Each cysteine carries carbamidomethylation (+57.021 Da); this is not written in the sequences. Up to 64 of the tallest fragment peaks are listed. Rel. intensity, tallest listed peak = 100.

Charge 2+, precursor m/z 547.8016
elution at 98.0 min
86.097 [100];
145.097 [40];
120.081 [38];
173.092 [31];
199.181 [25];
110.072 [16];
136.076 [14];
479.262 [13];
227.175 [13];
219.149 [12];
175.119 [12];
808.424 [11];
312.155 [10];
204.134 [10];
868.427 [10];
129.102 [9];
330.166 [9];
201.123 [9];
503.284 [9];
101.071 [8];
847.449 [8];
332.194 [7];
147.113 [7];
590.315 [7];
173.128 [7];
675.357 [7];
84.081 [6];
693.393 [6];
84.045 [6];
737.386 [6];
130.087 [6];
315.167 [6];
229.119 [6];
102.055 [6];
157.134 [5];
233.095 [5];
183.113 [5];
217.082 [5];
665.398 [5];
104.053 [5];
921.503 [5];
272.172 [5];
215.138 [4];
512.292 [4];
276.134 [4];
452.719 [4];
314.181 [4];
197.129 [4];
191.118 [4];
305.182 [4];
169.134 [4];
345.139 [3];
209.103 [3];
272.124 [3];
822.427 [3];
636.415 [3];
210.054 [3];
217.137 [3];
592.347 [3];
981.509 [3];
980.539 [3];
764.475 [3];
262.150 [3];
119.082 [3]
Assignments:
mz,ion
147.113,y1 +K
305.182,y3 +AS
503.284,y5 +PT
590.315,y6 +S
737.386,y7 +F
868.427,y8 +M
981.509,y9 +L
227.175,b2 +IL
129.102,y1-H2O
130.087,y1-NH3
199.181,a2
84.081,Imm-K-NH3
86.097,Imm-L/I
104.053,Imm-M
120.081,Imm-F
Candidates: {"ILMFSPTASK": "98%"}
Modifications: none; Calculated mass: 1093.5842 Da; Error: +4.1 ppm; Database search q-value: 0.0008; Species: Caenorhabditis elegans; Stretches of unproven order: P6-T7, A8-S9
Probably mixed in: TAIDTIFQGK, charge 2, m/z 547.30; its peaks: b2 173.092, y2 204.134, y3 332.194, y4 479.262, y5 592.347, y6 693.393, y7 808.424, y8 921.503

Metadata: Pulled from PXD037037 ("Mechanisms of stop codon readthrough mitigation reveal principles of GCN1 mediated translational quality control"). The study covers Caenorhabditis elegans and Homo sapiens. Protease: trypsin. Instrument used: Q Exactive HF. Fragmentation used: HCD.